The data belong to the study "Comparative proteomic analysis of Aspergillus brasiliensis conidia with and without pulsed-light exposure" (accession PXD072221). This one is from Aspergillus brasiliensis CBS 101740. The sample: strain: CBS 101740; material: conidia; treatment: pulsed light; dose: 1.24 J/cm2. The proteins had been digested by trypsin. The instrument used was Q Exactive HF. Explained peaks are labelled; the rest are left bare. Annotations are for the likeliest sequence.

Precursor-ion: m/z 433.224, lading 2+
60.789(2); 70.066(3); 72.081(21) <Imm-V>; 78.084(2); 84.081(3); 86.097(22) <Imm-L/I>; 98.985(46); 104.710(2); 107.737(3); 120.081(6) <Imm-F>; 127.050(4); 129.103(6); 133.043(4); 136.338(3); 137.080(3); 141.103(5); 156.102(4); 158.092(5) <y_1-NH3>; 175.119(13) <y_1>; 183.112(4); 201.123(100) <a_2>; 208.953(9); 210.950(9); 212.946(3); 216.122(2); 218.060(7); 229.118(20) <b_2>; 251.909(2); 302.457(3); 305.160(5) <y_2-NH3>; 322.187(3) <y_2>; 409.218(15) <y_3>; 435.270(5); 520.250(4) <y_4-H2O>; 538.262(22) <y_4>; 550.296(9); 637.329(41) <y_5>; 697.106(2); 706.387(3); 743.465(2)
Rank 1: DIVESFR
Assignment confidence: 99%
Close rivals: none close
Modifications: none; Matched intensity: 65%; Cleavages seen: 5 of 6; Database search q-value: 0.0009; Protein match: FAD/NAD(P)-binding domain-containing protein (ASPBRDRAFT_56657, A0A1L9UDZ1); Position in protein: 103-109; Protein's organism: Aspergillus brasiliensis; Neutral mass: 864.433 Da